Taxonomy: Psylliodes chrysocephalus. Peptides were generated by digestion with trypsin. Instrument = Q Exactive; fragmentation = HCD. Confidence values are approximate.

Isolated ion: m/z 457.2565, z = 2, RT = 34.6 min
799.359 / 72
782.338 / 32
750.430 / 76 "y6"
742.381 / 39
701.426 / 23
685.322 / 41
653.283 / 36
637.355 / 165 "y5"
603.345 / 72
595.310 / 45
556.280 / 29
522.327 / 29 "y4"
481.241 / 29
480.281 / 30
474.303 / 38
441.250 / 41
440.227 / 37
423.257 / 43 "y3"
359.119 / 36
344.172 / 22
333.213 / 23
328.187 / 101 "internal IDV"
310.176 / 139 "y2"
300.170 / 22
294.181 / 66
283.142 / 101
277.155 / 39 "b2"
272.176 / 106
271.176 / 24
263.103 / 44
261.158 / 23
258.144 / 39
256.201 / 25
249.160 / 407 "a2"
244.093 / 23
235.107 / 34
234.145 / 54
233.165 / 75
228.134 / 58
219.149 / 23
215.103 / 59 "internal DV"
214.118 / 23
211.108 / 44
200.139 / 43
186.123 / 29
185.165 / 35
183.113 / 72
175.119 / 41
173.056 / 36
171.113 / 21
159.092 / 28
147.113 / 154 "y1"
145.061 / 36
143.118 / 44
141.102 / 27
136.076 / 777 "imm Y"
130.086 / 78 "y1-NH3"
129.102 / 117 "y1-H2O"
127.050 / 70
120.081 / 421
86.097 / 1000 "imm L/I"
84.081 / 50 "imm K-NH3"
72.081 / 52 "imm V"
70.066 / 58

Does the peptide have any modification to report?
Nope.

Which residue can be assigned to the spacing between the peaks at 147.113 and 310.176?
A gap of 163.063 fits tyrosine (Y), residue mass 163.063.

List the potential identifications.
YIDVLYK [99%]

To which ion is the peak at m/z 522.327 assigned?
Assignment for m/z 522.327: y4, i.e. the last 4 residues (VLYK), charge 1+.

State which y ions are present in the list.
y1, y2, y3, y4, y5 and y6.

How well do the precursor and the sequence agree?
The calculated m/z is 457.2551, so the error is +3.0 ppm.